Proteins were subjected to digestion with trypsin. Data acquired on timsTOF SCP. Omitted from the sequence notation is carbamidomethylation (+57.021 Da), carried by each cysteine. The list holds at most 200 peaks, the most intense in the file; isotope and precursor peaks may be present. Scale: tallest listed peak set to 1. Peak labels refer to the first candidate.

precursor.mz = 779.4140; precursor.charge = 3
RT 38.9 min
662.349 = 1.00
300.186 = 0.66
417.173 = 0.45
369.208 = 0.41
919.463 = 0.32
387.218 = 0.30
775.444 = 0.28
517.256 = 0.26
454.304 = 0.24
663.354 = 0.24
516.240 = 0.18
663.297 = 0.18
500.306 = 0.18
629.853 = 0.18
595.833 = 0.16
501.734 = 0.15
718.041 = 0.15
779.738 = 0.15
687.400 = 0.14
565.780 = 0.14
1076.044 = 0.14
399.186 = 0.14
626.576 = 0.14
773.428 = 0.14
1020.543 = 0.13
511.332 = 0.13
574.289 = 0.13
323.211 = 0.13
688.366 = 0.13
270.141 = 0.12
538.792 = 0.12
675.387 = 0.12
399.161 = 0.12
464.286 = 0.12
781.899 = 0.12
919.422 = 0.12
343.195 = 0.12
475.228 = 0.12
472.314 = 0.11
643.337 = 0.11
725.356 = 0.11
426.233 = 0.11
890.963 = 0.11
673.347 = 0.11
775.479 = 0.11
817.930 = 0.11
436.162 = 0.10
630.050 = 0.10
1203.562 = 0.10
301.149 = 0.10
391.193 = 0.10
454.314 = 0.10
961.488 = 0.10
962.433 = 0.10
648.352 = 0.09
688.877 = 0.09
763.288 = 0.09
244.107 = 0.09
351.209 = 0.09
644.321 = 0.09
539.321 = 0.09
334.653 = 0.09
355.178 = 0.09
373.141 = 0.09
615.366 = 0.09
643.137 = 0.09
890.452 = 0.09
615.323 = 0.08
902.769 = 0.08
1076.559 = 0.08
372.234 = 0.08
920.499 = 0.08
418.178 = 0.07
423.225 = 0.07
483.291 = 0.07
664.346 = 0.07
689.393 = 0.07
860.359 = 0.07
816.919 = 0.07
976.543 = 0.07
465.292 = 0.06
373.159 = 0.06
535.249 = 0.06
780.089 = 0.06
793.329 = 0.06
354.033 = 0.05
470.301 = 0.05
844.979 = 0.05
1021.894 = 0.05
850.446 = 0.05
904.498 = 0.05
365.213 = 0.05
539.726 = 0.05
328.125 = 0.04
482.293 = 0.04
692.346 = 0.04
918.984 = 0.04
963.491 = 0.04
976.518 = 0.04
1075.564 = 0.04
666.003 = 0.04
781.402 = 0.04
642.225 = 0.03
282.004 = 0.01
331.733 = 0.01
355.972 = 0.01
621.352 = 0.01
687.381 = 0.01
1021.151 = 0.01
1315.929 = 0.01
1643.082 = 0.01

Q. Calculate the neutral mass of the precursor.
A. In daltons, 2335.220, from (m/z − 1.00728) × 3.

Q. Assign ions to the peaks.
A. 300.186 (b3); 343.195 (y3-H2O); 369.208 (b4-H2O); 387.218 (b4); 417.173 (int(PGFD)); 418.178 (int(PGFD) M+1); 472.314 (a5); 482.293 (b5-H2O); 500.306 (b5); 516.240 (int(PGFDV)); 538.792 (b10(2+)); 539.321 (b6-H2O); 565.780 (y10-NH3(2+)); 574.289 (y10(2+)); 662.349 (y6); 663.354 (y6 M+1); 688.366 (b12(2+)); 773.428 (b8-H2O); 775.444 (y7); 781.402 (b14(2+)); 816.919 (y14(2+)); 890.452 (y15(2+)); 918.984 (y16(2+)); 961.488 (y9); 1075.564 (y19(2+)); 1076.559 (b10)

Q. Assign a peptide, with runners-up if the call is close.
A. {"SVLSLGFSRELWGEIPGFDVK": 0.99}

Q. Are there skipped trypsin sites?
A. 1, after R9.

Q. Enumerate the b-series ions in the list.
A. b3, b4, b5, b10, b12 and b14.